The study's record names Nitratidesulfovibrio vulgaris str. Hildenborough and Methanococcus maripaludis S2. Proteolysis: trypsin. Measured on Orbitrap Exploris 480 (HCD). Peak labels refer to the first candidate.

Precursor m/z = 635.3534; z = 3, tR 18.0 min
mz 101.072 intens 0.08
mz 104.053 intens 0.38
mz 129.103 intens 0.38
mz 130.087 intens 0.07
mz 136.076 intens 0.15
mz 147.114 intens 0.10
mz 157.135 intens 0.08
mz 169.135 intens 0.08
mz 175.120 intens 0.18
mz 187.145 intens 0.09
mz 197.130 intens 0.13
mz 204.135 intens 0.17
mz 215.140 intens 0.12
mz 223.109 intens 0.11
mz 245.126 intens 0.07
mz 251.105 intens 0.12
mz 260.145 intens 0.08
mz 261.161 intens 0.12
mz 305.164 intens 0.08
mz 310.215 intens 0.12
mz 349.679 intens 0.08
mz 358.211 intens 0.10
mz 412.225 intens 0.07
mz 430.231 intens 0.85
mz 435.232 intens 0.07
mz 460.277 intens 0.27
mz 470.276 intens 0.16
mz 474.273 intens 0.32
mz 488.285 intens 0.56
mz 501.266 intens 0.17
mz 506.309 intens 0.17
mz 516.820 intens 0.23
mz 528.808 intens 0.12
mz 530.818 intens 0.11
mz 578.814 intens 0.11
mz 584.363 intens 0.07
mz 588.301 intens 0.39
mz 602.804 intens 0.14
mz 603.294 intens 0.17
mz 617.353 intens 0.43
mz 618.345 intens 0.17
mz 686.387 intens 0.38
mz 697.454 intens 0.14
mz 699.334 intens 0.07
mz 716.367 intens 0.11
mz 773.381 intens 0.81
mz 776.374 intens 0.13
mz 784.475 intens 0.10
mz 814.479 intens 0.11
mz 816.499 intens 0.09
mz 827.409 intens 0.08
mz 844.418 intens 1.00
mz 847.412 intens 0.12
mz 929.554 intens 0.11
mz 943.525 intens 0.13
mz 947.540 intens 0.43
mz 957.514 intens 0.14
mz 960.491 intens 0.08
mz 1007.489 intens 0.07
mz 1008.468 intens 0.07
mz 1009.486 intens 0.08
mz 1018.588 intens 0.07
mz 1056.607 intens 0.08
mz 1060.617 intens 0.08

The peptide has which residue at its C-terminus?
Lysine [K].

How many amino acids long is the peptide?
18 residues in total.

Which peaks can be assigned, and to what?
101.072 [immonium Q], 104.053 [immonium M], 129.103 [y1-H2O], 130.087 [y1-NH3], 136.076 [immonium Y], 147.114 [y1], 169.135 [internal PV-CO], 197.130 [internal PV], 204.135 [y2], 223.109 [internal SY-CO], 251.105 [internal SY], 260.145 [b2], 310.215 [internal PVI], 349.679 [y7-H2O++], 412.225 [y4-H2O], 430.231 [y4], 474.273 [b8++], 501.266 [y5], 530.818 [b9++], 584.363 [b5], 588.301 [y6], 697.454 [b6], 699.334 [y7-NH3], 716.367 [y7], 773.381 [y8], 784.475 [b7], 844.418 [y9], 947.540 [b8], 957.514 [y10], 1060.617 [b9]

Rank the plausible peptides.
MKKPVISYIAGQSAPEGK, confident

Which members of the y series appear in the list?
y1, y2, y4, y5, y6, y7, y8, y9 and y10.

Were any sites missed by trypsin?
1, after K2.

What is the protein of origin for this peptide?
Succinate--CoA ligase [ADP-forming] subunit alpha (sucD, Q6LYN5, Methanococcus maripaludis), residues 226 to 243.